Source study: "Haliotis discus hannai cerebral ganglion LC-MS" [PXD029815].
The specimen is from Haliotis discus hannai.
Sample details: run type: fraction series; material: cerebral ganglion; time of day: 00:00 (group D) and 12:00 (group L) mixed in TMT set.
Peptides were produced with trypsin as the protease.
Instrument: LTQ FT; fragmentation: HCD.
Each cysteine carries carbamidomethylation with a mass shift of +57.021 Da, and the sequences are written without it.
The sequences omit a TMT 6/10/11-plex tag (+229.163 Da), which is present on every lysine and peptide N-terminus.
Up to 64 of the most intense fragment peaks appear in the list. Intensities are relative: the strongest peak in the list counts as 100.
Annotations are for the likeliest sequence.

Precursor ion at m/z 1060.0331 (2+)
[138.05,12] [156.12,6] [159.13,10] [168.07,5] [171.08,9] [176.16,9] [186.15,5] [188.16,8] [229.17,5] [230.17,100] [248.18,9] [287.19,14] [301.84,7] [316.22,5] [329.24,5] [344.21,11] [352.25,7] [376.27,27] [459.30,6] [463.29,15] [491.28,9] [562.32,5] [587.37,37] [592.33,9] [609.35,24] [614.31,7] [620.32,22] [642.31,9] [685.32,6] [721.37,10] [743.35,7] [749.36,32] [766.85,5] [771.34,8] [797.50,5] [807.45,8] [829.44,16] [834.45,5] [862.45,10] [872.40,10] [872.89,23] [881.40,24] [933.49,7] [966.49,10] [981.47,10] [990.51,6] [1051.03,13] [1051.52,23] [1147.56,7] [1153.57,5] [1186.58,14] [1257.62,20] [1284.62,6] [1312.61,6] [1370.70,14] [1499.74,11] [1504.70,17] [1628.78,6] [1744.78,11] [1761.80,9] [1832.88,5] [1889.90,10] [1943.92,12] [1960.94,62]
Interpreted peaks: no assignments
Possible peptides: none found